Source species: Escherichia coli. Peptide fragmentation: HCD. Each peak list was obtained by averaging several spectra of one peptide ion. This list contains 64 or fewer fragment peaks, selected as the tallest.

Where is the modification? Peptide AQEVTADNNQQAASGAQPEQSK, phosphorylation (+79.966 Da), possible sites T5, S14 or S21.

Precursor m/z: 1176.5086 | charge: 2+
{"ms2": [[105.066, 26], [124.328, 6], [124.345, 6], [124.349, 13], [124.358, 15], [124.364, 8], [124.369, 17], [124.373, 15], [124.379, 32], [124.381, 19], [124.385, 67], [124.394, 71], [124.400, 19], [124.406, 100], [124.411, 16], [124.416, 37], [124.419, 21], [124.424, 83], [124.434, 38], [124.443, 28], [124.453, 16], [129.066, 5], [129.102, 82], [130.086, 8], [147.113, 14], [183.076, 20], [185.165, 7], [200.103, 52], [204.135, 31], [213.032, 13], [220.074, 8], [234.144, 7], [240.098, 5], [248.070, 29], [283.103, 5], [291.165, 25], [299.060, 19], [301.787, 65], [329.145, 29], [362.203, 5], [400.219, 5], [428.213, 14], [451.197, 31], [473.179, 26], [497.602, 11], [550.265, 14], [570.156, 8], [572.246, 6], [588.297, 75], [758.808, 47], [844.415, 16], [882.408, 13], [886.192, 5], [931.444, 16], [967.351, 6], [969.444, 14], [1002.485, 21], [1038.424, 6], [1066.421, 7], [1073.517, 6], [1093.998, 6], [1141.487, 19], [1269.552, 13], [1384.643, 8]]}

AQEVT[+79.9663]ADNNQQAASGAQPEQSK, with T5 as the site. y9 at 931.444, y10 at 1002.485 and y11 at 1073.517 will fit T5 but will not fit S14. What is seen for y5 at 588.297, y9 at 931.444 and y10 at 1002.485 fits T5 and does not fit S21.

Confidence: 99%
Fragment ions: 129.10 -> y1-H2O | 130.09 -> y1-NH3 | 147.11 -> y1 | 183.08 -> b2-NH3 | 200.10 -> b2 | 234.14 -> y2 | 329.15 -> b3 | 362.20 -> y3 | 400.22 -> a4 | 428.21 -> b4 | 588.30 -> y5 | 844.42 -> y8 | 931.44 -> y9 | 1002.49 -> y10 | 1073.52 -> y11